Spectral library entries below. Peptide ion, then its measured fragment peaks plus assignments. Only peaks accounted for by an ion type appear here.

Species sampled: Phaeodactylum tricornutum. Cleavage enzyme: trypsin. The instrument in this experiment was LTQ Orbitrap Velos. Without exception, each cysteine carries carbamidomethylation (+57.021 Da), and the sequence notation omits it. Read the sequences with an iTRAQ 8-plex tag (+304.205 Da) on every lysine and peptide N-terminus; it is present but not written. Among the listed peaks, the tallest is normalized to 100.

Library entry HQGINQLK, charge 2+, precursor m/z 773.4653
110.071	36	imm. H
305.209	38	whole tag
356.190	10	int(INQ)
413.211	10	int(QGIN)
414.272	56	a1
442.265	100	b1
451.311	41	y1
564.392	13	y2
570.326	34	b2
627.351	36	b3
712.431	12	a4
740.420	14	b4
806.491	11	y4
854.470	20	b5
982.528	18	b6
Confidence: 0.99